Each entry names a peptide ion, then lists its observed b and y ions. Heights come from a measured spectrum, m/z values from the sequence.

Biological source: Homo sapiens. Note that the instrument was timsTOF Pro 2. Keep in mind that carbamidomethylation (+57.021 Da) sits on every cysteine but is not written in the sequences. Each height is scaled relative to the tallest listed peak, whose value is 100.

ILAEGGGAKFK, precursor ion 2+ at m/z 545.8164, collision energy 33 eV
977.541 8.1 <y10>, 864.457 54.8 <y9>, 793.420 26.7 <y8>
664.378 100.0 <y7>, 607.356 17.8 <y6>, 550.335 37.8 <y5>
493.313 25.9 <y4>, 422.276 7.4 <y3>, 298.213 17.8 <b3>
294.181 25.9 <y2>

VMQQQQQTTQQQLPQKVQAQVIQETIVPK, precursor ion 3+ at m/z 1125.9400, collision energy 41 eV
1566.827 75.8 <b27++>, 1517.293 37.1 <b26++>, 1353.774 40.3 <y12>
1345.706 53.2 <b23++>, 1329.622 33.9 <b11>, 1317.235 95.2 <y23++>
1281.677 61.3 <b22++>, 1253.205 85.5 <y22++>, 1225.715 74.2 <y11>
1175.600 38.7 <b20++>, 1154.678 33.9 <y10>, 1088.128 67.7 <y19++>
1076.052 37.1 <b18++>, 1073.504 62.9 <b9>, 1024.099 48.4 <y18++>
1012.023 19.4 <b17++>, 927.551 16.1 <y8>, 903.528 95.2 <y16++>
871.409 83.9 <b7>, 814.467 24.2 <y7>, 743.350 33.9 <b6>
615.292 100.0 <b5>, 244.166 16.1 <y2>

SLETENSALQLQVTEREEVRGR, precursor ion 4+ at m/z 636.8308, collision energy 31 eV
1057.551 15.3 <y18++>, 1030.539 83.3 <y8>, 993.030 30.6 <y17++>
936.008 68.1 <y16++>, 892.492 73.6 <y15++>, 856.974 36.1 <y14++>
800.432 45.8 <y13++>, 736.402 13.9 <y12++>, 679.860 94.4 <y11++>
566.297 100.0 <y9++>, 451.252 15.3 <y7++>, 431.214 50.0 <b4>
388.242 54.2 <y3>, 373.201 34.7 <y6++>, 330.166 54.2 <b3>

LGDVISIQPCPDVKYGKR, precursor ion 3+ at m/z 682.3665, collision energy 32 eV
1219.625 82.5 <y10>, 1122.572 9.7 <y9>, 966.504 42.7 <y17++>
962.542 24.3 <y8>, 937.993 85.4 <y16++>, 880.480 47.6 <y15++>
865.489 37.9 <y7>, 830.946 80.6 <y14++>, 826.467 20.4 <b8>
774.404 58.3 <y13++>, 750.462 43.7 <y6>, 730.888 21.4 <y12++>
674.346 46.6 <y11++>, 651.394 20.4 <y5>, 610.316 97.1 <y10++>
585.324 42.7 <b6>, 561.790 43.7 <y9++>, 523.299 33.0 <y4>
498.292 20.4 <b5>, 481.775 84.5 <y8++>, 385.208 95.2 <b4>
286.140 100.0 <b3>

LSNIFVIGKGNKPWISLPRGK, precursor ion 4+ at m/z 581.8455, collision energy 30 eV
1537.896 65.3 <y14>, 1295.758 17.3 <y11>, 1181.715 65.3 <y10>
1053.620 48.0 <y9>, 1005.604 32.0 <y18++>, 956.568 34.7 <y8>
949.062 66.7 <y17++>, 875.528 30.7 <y16++>, 825.994 54.7 <y15++>
770.488 41.3 <y7>, 769.452 78.7 <y14++>, 740.941 29.3 <y13++>
657.404 98.7 <y6>, 636.377 61.3 <b12++>, 591.361 61.3 <y10++>
570.372 16.0 <y5>, 527.314 16.0 <y9++>, 515.308 14.7 <b10++>
478.787 100.0 <y8++>, 457.288 49.3 <y4>, 315.166 13.3 <b3>

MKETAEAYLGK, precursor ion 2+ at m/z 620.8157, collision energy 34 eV
1109.584 10.1 <y10>, 981.489 89.0 <y9>, 924.413 37.6 <b8>
852.446 87.2 <y8>, 761.350 21.1 <b7>, 751.398 56.9 <y7>
690.313 29.3 <b6>, 680.361 67.0 <y6>, 561.270 47.7 <b5>
551.319 69.7 <y5>, 490.233 22.0 <b4>, 480.282 69.7 <y4>
389.185 100.0 <b3>, 317.218 31.2 <y3>, 260.143 72.5 <b2>

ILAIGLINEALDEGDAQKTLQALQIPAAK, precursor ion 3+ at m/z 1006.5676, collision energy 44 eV
1396.264 30.9 <y27++>, 1360.745 54.4 <y26++>, 1304.203 67.6 <y25++>
1281.789 69.1 <y12>, 1275.692 51.5 <y24++>, 1219.150 17.7 <y23++>
1162.608 60.3 <y22++>, 1105.587 58.8 <y21++>, 1041.066 14.7 <y20++>
949.005 16.2 <y18++>, 939.562 35.3 <y9>, 891.491 57.4 <y17++>
826.970 17.7 <y16++>, 811.504 100.0 <y8>, 798.459 39.7 <y15++>
694.486 30.9 <b7>, 641.398 35.3 <y12++>, 581.402 19.1 <b6>
499.324 30.9 <y5>, 468.318 67.6 <b5>, 411.297 19.1 <b4>
386.240 76.5 <y4>, 298.213 61.8 <b3>, 227.175 23.5 <b2>

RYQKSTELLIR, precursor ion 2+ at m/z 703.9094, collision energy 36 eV
663.357 100.0 <b5>, 576.325 27.5 <b4>, 401.287 67.5 <y3>
320.172 85.0 <b2>, 288.203 27.5 <y2>

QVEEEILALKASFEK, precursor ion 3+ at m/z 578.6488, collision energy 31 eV
1248.720 30.4 <y11>, 1006.593 29.1 <y9>, 893.509 29.1 <y8>
822.472 100.0 <y7>, 709.388 44.3 <y6>, 689.385 50.6 <y12++>
615.262 44.3 <b5>, 581.293 81.0 <y5>, 560.342 69.6 <y10++>
510.256 41.8 <y4>, 503.800 81.0 <y9++>, 486.219 29.1 <b4>
447.258 12.7 <y8++>, 423.224 26.6 <y3>

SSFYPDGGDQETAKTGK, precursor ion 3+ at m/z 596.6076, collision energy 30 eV
1303.612 9.0 <y13>, 1206.560 9.0 <y12>, 1091.533 24.3 <y11>
977.490 18.9 <y9>, 862.463 9.0 <y8>, 734.404 71.2 <y7>
733.842 47.8 <y14++>, 652.310 100.0 <y13++>, 605.362 50.4 <y6>
603.784 56.7 <y12++>, 546.270 79.3 <y11++>, 517.759 36.9 <y10++>
504.314 39.6 <y5>, 485.203 10.8 <b4>, 433.277 25.2 <y4>
322.140 22.5 <b3>, 305.182 30.6 <y3>, 204.134 47.8 <y2>

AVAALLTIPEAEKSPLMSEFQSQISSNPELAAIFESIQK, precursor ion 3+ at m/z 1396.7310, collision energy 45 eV
1633.843 22.6 <y15>, 1604.926 9.4 <b16>, 1459.779 23.6 <y13>
1422.228 27.4 <b27++>, 1397.702 100.0 <y25++>, 1365.207 9.4 <b26++>
1345.736 37.7 <y12>, 1321.691 31.1 <b25++>, 1278.175 37.7 <b24++>
864.483 29.2 <y7>, 751.398 10.4 <y6>, 640.403 10.4 <b7>
539.355 19.8 <b6>, 475.287 32.1 <y4>

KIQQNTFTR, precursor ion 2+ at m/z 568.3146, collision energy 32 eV
1007.527 100.0 <y8>, 894.443 50.0 <y7>, 766.384 47.9 <y6>
638.326 52.1 <y5>, 524.283 47.9 <y4>

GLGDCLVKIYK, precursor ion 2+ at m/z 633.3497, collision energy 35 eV
1095.587 54.0 <y9>, 1038.565 44.2 <y8>, 956.523 24.8 <b9>
923.538 27.4 <y7>, 843.439 10.6 <b8>, 763.508 30.1 <y6>
650.424 67.2 <y5>, 551.355 38.9 <y4>, 503.192 49.6 <b5>
423.260 29.2 <y3>, 343.161 20.3 <b4>, 310.176 100.0 <y2>